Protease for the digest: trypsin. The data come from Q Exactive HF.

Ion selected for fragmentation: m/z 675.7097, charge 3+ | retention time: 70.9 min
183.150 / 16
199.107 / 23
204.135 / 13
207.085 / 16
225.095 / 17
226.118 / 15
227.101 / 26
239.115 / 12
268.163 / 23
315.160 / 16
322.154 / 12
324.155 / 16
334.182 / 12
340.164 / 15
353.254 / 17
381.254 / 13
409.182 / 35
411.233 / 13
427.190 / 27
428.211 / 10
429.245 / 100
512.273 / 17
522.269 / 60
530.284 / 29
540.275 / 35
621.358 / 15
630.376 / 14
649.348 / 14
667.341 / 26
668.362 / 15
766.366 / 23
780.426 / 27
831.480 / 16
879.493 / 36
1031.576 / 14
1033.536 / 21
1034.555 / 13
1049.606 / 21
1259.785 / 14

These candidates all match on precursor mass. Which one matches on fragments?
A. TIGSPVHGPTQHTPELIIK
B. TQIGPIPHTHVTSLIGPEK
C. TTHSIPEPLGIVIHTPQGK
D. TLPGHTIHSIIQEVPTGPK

Best fit: C
Matches among the b and y ions: 0 for A, 0 for B, 14 for C and 0 for D.

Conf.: 99%
Peak assignments: 429.245 [y4+], 522.269 [b5-H2O+], 879.493 [y8+], 409.182 [b4-H2O+], 540.275 [b5+], 530.284 [y5+], 780.426 [y7+], 427.190 [b4+], 227.101 [int(PE)], 667.341 [y6+], 268.163 [int(PLG)], 766.366 [b7+], 199.107 [int(TP)], 1033.536 [b10+], 1049.606 [y10+], 512.273 [y5-H2O+], 324.155 [int(PEP)], 315.160 [y3-NH3+], 226.118 [int(PQ)], 340.164 [b3+], 630.376 [y12++], 649.348 [y6-H2O+], 411.233 [y4-H2O+], 204.135 [y2+], 322.154 [b3-H2O+], 334.182 [y6++], 239.115 [int(TH)]